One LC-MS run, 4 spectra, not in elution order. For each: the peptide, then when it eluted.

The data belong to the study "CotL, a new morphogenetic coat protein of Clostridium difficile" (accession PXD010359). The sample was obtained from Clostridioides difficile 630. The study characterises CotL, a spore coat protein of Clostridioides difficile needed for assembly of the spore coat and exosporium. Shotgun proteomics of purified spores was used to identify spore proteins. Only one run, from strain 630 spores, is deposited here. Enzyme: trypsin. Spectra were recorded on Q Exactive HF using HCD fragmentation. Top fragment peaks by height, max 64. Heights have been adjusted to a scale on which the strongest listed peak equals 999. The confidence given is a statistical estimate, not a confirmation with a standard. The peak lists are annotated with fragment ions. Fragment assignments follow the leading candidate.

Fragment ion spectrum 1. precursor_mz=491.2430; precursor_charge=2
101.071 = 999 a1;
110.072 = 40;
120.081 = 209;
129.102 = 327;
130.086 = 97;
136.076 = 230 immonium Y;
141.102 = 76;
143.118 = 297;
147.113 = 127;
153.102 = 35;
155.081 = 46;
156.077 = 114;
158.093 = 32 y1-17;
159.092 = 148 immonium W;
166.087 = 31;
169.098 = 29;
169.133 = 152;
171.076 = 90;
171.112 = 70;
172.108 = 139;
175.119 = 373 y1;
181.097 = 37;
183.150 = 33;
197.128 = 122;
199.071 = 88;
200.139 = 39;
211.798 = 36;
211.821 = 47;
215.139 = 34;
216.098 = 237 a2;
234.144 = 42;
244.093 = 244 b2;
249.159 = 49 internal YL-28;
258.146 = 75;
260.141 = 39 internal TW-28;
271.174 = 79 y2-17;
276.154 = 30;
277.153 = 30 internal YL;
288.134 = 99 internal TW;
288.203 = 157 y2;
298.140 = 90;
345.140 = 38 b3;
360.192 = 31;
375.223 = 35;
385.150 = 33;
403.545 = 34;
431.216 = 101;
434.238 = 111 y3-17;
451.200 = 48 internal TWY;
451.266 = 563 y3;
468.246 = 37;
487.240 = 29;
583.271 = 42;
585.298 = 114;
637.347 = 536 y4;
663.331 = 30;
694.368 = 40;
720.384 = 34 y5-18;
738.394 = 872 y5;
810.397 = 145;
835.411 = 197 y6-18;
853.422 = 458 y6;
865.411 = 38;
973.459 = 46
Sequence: [Carbamidomethyl]-ADTWYLR [fairly confident]
Eluted at 51.1 min

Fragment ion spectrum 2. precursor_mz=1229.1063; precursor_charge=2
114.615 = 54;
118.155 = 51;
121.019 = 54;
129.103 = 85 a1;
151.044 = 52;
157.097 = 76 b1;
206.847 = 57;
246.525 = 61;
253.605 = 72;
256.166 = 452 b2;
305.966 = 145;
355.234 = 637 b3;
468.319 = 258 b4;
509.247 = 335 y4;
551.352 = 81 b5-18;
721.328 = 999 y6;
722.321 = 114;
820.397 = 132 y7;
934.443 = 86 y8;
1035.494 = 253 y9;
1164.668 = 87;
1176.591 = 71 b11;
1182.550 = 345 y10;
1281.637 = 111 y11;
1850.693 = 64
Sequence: [Carbamyl]-LVVLTDASGNYVFTNVPDGNYR [fairly confident]
Eluted at 98.9 min

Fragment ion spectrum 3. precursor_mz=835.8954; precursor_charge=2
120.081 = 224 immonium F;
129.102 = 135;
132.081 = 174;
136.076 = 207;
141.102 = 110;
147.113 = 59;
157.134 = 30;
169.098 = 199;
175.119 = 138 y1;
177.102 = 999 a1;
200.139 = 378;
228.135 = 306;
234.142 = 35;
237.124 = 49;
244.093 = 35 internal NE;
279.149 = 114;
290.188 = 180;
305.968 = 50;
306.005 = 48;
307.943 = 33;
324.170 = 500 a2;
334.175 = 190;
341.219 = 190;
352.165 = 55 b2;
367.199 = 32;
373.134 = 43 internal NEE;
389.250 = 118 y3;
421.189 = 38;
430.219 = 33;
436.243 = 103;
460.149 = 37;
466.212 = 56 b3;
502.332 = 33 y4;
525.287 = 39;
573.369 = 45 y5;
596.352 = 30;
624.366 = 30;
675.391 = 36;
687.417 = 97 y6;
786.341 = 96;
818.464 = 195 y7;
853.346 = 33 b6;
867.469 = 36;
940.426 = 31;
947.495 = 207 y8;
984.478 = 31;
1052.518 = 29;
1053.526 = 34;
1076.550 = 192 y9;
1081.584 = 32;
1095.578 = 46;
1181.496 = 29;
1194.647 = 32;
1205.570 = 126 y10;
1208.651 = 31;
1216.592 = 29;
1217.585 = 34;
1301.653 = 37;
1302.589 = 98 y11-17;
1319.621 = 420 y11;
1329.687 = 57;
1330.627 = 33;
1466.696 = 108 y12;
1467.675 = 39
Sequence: [Carbamidomethyl]-FFNEEEMNAILTR [fairly confident]
Eluted at 90.9 min

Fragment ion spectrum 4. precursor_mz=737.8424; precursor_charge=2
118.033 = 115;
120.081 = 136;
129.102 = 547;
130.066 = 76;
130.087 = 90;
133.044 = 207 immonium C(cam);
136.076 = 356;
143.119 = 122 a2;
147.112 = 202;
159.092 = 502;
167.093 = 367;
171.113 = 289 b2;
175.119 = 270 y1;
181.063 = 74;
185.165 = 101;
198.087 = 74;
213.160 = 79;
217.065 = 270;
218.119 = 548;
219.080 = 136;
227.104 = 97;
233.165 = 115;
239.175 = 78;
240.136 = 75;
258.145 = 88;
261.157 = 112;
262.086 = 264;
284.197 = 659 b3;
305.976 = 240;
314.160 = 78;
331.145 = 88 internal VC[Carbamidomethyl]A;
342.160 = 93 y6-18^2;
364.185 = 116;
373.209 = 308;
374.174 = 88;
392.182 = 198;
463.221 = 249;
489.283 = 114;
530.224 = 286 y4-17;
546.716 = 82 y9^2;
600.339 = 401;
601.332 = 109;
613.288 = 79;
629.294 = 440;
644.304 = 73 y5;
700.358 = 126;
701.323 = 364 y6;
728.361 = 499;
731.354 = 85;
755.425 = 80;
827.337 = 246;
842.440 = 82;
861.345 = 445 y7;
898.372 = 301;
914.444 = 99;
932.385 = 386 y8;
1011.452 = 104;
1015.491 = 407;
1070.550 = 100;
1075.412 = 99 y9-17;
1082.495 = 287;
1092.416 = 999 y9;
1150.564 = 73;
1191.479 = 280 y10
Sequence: GLLVC[Carbamidomethyl]AC[Carbamidomethyl]GPNEER [confident]
Eluted at 47.2 min